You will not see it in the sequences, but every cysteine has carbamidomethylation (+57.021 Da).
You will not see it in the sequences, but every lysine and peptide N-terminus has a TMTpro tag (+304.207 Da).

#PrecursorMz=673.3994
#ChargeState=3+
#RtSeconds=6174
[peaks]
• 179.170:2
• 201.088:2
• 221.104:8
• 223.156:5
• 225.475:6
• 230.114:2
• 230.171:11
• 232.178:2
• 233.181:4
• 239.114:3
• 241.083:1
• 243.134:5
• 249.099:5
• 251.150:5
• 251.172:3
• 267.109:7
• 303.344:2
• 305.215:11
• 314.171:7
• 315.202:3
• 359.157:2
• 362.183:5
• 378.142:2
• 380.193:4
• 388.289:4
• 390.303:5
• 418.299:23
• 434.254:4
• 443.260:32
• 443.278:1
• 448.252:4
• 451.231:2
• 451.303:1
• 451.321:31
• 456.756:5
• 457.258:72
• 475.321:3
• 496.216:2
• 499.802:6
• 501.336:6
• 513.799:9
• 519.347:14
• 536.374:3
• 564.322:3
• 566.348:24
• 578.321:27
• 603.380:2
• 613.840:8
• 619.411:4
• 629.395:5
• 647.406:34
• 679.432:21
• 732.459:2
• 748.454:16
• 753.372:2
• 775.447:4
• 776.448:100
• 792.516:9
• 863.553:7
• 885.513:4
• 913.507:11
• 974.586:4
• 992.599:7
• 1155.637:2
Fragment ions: 201.088 = int. EA | 223.156 = int. HI-CO | 230.114 = int. TQ | 239.114 = int. EH-CO | 243.134 = int. IE | 249.099 = int. EH-H2O | 251.150 = int. HI | 267.109 = int. EH | 305.215 = tag ion | 314.171 = int. IEA | 359.157 = int. TQE | 362.183 = int. EHI-H2O | 380.193 = int. EHI | 390.303 = a(1) | 418.299 = b(1) | 448.252 = b(5)-H2O(2+) | 451.231 = int. HIEA | 451.321 = y(1) | 457.258 = b(5)(2+) | 496.216 = int. TQEH | 501.336 = b(2)-H2O | 513.799 = b(6)(2+) | 519.347 = b(2) | 566.348 = y(2) | 578.321 = b(7)(2+) | 613.840 = b(8)(2+) | 619.411 = a(3) | 629.395 = b(3)-H2O | 647.406 = b(3) | 679.432 = y(3) | 748.454 = a(4) | 776.448 = b(4) | 792.516 = y(4) | 863.553 = y(5) | 885.513 = a(5) | 913.507 = b(5) | 974.586 = y(6)-H2O | 992.599 = y(6) | 1155.637 = b(7)
Interpretation: LTQEHIEALLDK
Est. probability: 99%
Modified residues: only the fixed ones | Elemental formula: C78[13C]14H154N18[15N]4O27 | Species: Rattus norvegicus | Order not fixed by the main ion series: none

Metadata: The sample was obtained from Rattus norvegicus. The sample: material: whole brain. Peptides were generated by digestion with trypsin. Instrument and fragmentation method: Orbitrap Fusion, HCD.